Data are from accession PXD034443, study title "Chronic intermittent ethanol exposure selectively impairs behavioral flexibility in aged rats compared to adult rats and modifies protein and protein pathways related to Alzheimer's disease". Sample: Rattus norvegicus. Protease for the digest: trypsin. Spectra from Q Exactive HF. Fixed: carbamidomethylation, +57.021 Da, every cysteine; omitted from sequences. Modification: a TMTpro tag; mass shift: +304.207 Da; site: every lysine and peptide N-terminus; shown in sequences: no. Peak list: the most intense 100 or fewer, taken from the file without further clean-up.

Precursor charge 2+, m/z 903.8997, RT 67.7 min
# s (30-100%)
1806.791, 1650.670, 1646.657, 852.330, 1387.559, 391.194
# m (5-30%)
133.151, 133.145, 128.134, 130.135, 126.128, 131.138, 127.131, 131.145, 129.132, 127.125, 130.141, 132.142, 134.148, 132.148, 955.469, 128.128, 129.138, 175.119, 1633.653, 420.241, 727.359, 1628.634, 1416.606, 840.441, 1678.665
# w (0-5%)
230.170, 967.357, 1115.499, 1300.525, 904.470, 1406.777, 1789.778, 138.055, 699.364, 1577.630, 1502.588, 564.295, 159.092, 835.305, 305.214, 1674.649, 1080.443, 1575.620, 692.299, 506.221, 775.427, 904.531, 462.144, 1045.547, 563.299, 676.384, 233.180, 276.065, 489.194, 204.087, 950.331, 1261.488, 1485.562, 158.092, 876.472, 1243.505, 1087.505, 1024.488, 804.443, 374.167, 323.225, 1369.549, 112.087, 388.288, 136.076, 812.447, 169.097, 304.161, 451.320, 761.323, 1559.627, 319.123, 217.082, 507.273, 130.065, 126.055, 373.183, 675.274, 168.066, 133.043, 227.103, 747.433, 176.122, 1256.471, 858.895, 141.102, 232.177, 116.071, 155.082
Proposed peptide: DSGYIDCWDSER (99%)
PTMs: only the fixed ones
Theoretical neutral mass: 1805.7851 Da
Explained intensity: 76%
Backbone bonds with an ion: 11 of 11
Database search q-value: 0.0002
Stretches of unproven order: none
Ion assignments: 1806.791 prec, 852.330 y6, 1387.559 y11, 391.194 y3, 133.151 reporter, 133.145 reporter, 128.134 reporter, 130.135 reporter, 126.128 reporter, 131.138 reporter, 127.131 reporter, 131.145 reporter, 129.132 reporter, 127.125 reporter, 130.141 reporter, 132.142 reporter, 134.148 reporter, 132.148 reporter, 955.469 b6, 128.128 reporter, 129.138 reporter, 175.119 y1, 420.241 b1, 727.359 b4, 1416.606 b9, 840.441 b5, 967.357 y7, 1115.499 b7, 1300.525 y10, 699.364 a4, 564.295 b3, 159.092 immonium W, 835.305 y6-NH3, 305.214 cleaved tag, 1080.443 y8, 692.299 y5, 506.221 y4, 462.144 internal DCW, 276.065 internal DC, 489.194 y4-NH3, 950.331 y7-NH3, 158.092 y1-NH3, 1243.505 y9, 1087.505 a7, 374.167 y3-NH3, 1369.549 y11-H2O, 112.087 immonium R-NH3, 136.076 immonium Y, 812.447 a5, 304.161 y2, 217.082 internal SE, 507.273 b2, 373.183 y3-H2O, 675.274 y5-NH3, 133.043 immonium C(cam), 176.122 y1 isotope